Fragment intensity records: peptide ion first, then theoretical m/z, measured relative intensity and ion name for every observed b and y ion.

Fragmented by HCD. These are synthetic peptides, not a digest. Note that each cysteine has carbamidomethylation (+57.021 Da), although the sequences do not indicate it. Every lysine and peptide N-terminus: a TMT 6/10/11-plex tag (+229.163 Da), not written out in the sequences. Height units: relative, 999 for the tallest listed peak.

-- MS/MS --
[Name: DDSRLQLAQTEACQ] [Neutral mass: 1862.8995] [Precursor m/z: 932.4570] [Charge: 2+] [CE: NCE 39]
m/z       Abundance annotation
-----------------------------
460.224   999       b2
743.889   919       b11++
628.843   629       b9++
307.107   619       y2
147.076   589       y1
345.197   589       b1
564.814   460       b8++
679.367   410       b10++
779.407   280       b12++
529.296   260       b7++
703.357   260       b4
1128.621  220       b8
944.500   200       b6
1404.690  150       y12
547.256   140       b3
816.441   140       b5

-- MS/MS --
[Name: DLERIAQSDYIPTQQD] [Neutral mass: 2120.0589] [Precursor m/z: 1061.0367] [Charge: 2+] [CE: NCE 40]
m/z       Abundance annotation
-----------------------------
629.335   999       b9++
1257.664  470       b9
710.867   150       b10++
345.197   140       b1
262.103   80        y2
587.324   80        b3
1420.727  80        b10
588.262   60        y5
743.425   50        b4
458.281   40        b2
134.045   30        y1
390.162   30        y3
767.409   30        b11++
927.546   30        b6
571.822   20        b8++
1142.637  20        b8
1055.605  10        b7

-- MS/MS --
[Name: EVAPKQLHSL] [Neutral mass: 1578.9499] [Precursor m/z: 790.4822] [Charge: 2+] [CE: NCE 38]
m/z       Abundance annotation
-----------------------------
681.419   999       b8++
556.347   939       b6++
359.213   829       b1
612.889   819       b7++
529.318   809       b3
458.281   609       b2
1051.646  529       y7
724.935   360       b9++
356.193   340       y3
492.318   210       b5++
1122.683  210       y8
110.071   200       immonium H
1111.688  140       b6
1221.752  120       y9
1224.772  90        b7
526.327   60        y7++
983.629   60        b5
469.277   50        y4
597.336   50        y5
219.134   30        y2
561.845   30        y8++
611.379   30        y9++
626.371   20        b4

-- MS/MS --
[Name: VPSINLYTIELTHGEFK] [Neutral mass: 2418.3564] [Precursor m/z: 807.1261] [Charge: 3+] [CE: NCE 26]
m/z       Abundance annotation
-----------------------------
1046.070  999       y16++
709.408   874       y4
329.239   749       b1
846.467   624       y5
376.276   500       y1
423.737   500       y5++
947.515   375       y6
474.261   250       y6++
530.803   250       y7++
652.387   250       y3
855.985   250       b13++
884.496   250       b14++
949.017   250       b15++
523.344   125       y2
853.534   125       b6
1016.598  125       b7
1060.599  125       y7
1189.641  125       y8
1573.904  125       b12

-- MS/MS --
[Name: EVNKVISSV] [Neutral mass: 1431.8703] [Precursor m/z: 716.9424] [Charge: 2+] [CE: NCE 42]
m/z       Abundance annotation
-----------------------------
465.295   999       b4++
514.829   809       b5++
359.213   719       b1
571.371   549       b6++
458.281   330       b2
572.324   270       b3
614.887   210       b7++
1074.672  110       y8
975.604   80        y7
205.118   60        y2
929.582   60        b4
658.403   50        b8++
861.561   40        y6
431.284   30        y6++
1028.651  30        b5
118.086   20        y1

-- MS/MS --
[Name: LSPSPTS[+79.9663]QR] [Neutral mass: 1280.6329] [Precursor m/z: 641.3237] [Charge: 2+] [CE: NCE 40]
m/z       Abundance annotation
-----------------------------
614.371   999       b4
343.254   979       b1
430.286   959       b2
175.119   799       y1
303.178   320       y2
812.472   50        b6

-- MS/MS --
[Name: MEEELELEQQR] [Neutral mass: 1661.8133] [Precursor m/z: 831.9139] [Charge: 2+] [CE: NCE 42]
m/z       Abundance annotation
-----------------------------
748.339   999       b4
175.119   979       y1
990.465   519       b6
431.236   509       y3
361.211   500       b1
490.253   490       b2
619.296   480       b3
861.423   430       b5
673.363   310       y5
303.178   220       y2
915.489   160       y7
560.279   130       y4
1044.532  80        y8
1103.549  80        b7
802.405   60        y6
1173.575  60        y9
1488.709  60        b10
1302.617  50        y10
1232.592  30        b8

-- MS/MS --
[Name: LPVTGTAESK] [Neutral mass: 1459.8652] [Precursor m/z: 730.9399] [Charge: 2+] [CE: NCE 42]
m/z       Abundance annotation
-----------------------------
343.254   999       b1
463.308   420       y2
1118.625  280       y9
376.276   220       y1
922.504   200       y7
592.350   160       y3
821.457   160       y6
663.387   150       y4
440.307   110       b2
539.375   90        b3
764.435   70        y5
640.423   40        b4
1021.573  40        y8
798.492   30        b6
697.445   20        b5
869.529   20        b7
998.572   20        b8

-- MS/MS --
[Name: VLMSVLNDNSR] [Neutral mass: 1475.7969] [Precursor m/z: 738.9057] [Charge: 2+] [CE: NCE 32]
m/z       Abundance annotation
-----------------------------
376.194   999       y3
329.239   949       b1
1148.573  949       y10
442.323   529       b2
1101.618  529       b8
1035.489  480       y9
904.448   450       y8
759.464   440       b5
573.363   380       b3
660.395   360       b4
872.548   350       b6
175.119   250       y1
718.348   180       y6
986.591   130       b7
605.264   120       y5
817.416   120       y7
1302.693  120       b10
262.151   80        y2
491.221   70        y4
1215.661  60        b9

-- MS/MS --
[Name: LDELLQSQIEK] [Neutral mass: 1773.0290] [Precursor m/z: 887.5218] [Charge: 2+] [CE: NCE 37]
m/z       Abundance annotation
-----------------------------
587.324   999       b3
458.281   979       b2
700.408   899       b4
376.276   769       y1
813.492   739       b5
833.493   649       y5
941.551   579       b6
505.318   549       y2
961.552   480       y6
1074.636  370       y7
618.402   360       y3
343.254   340       b1
1156.641  310       b8
1316.762  240       y9
746.461   210       y4
1028.583  200       b7
1187.720  180       y8
1269.725  180       b9
1431.789  180       y10
1398.768  170       b10

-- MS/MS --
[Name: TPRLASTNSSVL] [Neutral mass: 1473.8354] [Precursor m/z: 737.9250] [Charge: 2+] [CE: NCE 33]
m/z       Abundance annotation
-----------------------------
622.843   999       b10++
672.378   929       b11++
579.327   190       b9++
331.218   130       b1
1144.632  110       y11
231.170   90        y2
1244.680  90        b10
535.811   70        b8++
1070.616  40        b8
1157.648  40        b9
132.102   20        y1
428.271   20        b2
584.372   20        b3
768.493   20        b5
478.790   10        b7++
956.573   10        b7

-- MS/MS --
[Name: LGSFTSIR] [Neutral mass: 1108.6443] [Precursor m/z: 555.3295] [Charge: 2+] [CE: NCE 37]
m/z       Abundance annotation
-----------------------------
175.119   999       y1
822.456   589       b6
767.405   470       y7
735.424   340       b5
634.376   300       b4
487.308   270       b3
343.254   250       b1
935.540   170       b7
288.203   80        y2
400.276   80        b2
710.383   70        y6
375.235   50        y3
476.283   50        y4
623.351   50        y5

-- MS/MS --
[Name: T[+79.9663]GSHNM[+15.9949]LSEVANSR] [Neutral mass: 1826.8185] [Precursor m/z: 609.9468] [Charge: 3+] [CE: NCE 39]
m/z       Abundance annotation
-----------------------------
403.673   999       b5++
762.374   999       y7
546.299   470       y5
675.342   420       y6
447.231   400       y4
875.458   400       y8
477.191   360       b6++
346.652   290       b4++
175.119   180       y1
376.194   90        y3
411.184   90        b1
555.238   80        b3
692.297   80        b4
262.151   60        y2
533.733   50        b7++
806.340   30        b5
1022.494  30        y9
637.301   20        y11++
709.328   20        y13++
1136.536  20        y10
273.653   10        y5++